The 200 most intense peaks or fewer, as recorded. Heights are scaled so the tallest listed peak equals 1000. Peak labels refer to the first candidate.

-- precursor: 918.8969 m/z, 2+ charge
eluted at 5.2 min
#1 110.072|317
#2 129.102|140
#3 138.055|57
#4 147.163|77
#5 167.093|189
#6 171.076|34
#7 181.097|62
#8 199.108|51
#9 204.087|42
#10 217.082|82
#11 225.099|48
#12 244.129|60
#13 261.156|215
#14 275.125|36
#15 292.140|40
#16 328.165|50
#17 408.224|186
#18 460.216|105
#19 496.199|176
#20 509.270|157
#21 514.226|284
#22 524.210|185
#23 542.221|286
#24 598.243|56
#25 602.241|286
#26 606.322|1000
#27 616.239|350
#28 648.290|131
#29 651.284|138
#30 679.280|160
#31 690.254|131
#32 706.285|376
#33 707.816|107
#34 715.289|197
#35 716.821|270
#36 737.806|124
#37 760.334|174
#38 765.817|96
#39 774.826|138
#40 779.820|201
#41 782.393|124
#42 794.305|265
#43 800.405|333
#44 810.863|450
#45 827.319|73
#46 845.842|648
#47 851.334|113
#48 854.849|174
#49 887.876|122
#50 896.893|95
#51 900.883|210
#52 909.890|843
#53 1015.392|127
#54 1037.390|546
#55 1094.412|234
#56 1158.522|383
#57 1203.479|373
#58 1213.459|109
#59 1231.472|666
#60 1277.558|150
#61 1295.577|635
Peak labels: [(261.156, "y2+"), (408.224, "y3+"), (509.270, "y4+"), (606.322, "y5+"), (800.405, "y6+"), (1158.522, "y9+"), (1295.577, "y10+"), (648.290, "y10++"), (716.821, "y11++"), (760.334, "y12++"), (810.863, "y13++"), (217.082, "b2+"), (542.221, "b5+"), (679.280, "b6+"), (794.305, "b7+"), (1037.390, "b9+"), (1231.472, "b10+"), (616.239, "b10++"), (715.289, "b12++"), (845.842, "b14++"), (129.102, "y1-H2O+"), (244.129, "y2-NH3+"), (782.393, "y6-H2O+"), (1277.558, "y10-H2O+"), (707.816, "y11-H2O++"), (524.210, "b5-H2O+"), (1213.459, "b10-H2O+"), (706.285, "b12-H2O++"), (779.820, "b13-H2O++"), (514.226, "a5+"), (651.284, "a6+"), (1203.479, "a10+"), (909.890, "prec-H2O++"), (181.097, "int(PT-H2O)"), (199.108, "int(PT)"), (225.099, "int(SH)"), (275.125, "int(HH)"), (292.140, "int(H(cam)P)"), (460.216, "int(PTFN)"), (110.072, "immonium H")]
Proposed sequence: TDTSHHDQDH(cam)PTFNK
Probability correct: 0.75
Lower-ranked matches: none found

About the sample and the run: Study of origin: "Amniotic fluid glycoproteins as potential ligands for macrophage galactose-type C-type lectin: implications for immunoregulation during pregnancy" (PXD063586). The analysed material came from Homo sapiens. The sample: material: amniotic fluid. Digestion: trypsin. Note that the instrument was Orbitrap Exploris 480.